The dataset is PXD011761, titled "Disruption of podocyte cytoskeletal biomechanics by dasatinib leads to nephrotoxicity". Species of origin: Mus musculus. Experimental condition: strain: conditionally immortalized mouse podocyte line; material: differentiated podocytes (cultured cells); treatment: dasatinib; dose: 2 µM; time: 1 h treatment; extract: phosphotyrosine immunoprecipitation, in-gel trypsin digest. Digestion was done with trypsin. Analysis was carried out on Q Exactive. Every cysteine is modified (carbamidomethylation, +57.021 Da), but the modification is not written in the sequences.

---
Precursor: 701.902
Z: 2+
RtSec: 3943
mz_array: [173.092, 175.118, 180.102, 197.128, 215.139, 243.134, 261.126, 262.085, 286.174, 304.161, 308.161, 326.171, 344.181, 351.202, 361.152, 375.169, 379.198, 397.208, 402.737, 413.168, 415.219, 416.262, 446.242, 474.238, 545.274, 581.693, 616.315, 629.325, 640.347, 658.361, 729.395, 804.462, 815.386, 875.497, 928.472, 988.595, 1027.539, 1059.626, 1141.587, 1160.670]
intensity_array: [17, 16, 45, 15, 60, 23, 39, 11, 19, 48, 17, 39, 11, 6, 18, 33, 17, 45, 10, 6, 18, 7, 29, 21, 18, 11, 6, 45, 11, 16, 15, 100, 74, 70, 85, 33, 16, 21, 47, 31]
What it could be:
1. EITALAPSTMKIK, probability 90%
PTMs: none
Chemical formula: C62H111N15O19S
Matched intensity: 44%
Backbone bonds with an ion: 5 of 12
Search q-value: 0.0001
Measured neutral mass: 1401.789 Da
Order taken from the database: E1-I2, P7-K13
Annotated peaks:
215.139: a2
243.134: b2
286.174: internal-ITA
326.171: b3-H2O
344.181: b3
397.208: b4-H2O
402.737: y7 2+
415.219: b4
545.274: internal-PSTMK
658.361: internal-PSTMKI
804.462: y7
875.497: y8
988.595: y9
1059.626: y10
1160.670: y11
Likely co-fragmented peptide: IM(ox)NVIGEPIDER (2+, m/z 701.35): y1 175.118, b2 261.126, y2 304.161, b3 375.169, b4 474.238, y5 629.325, y7 815.386, y8 928.472, y9 1027.539, y10 1141.587